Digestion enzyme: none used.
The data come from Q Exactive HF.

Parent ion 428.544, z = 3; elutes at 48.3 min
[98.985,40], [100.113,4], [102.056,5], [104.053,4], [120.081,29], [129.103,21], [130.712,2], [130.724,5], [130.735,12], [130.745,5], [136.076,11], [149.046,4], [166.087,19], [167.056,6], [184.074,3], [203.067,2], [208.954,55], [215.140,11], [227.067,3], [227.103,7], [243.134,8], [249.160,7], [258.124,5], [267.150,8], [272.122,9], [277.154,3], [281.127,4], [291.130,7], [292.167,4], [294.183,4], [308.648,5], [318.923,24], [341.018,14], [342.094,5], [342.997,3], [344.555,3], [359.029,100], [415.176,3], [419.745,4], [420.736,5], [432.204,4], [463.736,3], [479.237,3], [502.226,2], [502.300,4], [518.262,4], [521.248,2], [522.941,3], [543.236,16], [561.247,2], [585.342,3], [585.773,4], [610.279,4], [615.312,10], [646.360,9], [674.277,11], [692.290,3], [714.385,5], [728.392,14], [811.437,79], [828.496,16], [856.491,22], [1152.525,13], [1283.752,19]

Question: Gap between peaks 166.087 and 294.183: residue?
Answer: Measured gap 128.096 versus residue mass 128.095: a match to lysine (K).

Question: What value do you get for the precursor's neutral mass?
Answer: 1282.610 Da = 3 × (m/z − 1.00728).

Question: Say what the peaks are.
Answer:
166.087  y1
294.183  y2
585.342  y4
714.385  y5
811.437  y6
463.736  y7++
521.248  y8++
585.773  y9++
243.134  b2
277.154  y2-NH3
1152.525  y9-H2O
215.140  a2
518.262  PEYK internal
646.360  PEYKK internal
102.056  Imm-E
120.081  Imm-F
136.076  Imm-Y

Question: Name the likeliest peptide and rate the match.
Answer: IEDDPEYKKF
Conf.: 99%

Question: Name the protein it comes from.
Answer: Regulator of nonsense transcripts 3A (UPF3A, Q9H1J1), residues 171 to 180.